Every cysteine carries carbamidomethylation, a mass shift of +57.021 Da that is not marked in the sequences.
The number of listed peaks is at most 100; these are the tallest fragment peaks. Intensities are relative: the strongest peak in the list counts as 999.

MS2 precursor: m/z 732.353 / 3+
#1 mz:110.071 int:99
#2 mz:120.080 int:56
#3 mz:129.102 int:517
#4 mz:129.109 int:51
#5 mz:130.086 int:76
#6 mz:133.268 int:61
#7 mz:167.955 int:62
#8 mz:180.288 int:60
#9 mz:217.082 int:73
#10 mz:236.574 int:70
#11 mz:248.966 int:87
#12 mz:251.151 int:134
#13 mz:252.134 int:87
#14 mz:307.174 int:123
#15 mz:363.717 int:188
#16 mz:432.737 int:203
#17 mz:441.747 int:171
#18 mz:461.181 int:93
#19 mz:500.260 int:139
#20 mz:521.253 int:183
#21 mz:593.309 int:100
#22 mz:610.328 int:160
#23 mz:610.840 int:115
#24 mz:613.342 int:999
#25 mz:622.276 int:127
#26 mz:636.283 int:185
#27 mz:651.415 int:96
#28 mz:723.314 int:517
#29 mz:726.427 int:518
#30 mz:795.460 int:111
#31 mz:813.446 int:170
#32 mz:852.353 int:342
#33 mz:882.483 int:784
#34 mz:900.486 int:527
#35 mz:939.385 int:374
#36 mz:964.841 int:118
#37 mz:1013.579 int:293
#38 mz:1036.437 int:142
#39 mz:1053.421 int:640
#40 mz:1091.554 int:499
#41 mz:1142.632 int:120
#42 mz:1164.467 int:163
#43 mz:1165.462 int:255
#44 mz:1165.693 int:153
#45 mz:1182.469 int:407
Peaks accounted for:
129.102,y1-18
130.086,y1-17
217.082,internal SE
307.174,b6(2+)
363.717,b7(2+)
441.747,b9-18(2+)
500.260,b5
521.253,y5
613.342,b6
636.283,y6
723.314,y7
726.427,b7
795.460,b8-18
813.446,b8
852.353,y8
882.483,b9-18
900.486,b9
939.385,y9
1013.579,b10
1053.421,y10
1142.632,b11
1164.467,y11-18
1165.462,y11-17
1182.469,y11
Likeliest peptide: RASQGLLSSIENSESDSSEAK
Certainty: very strong
Could also be: none close
Mods: none; Molecular formula: C87H147N27O39; Theoretical neutral mass: 2194.0349 Da; Matched intensity: 75%; Bonds covered: 12 of 20; Organism: Homo sapiens

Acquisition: Species: Homo sapiens. Digest: trypsin. Ion dissociation was performed by HCD.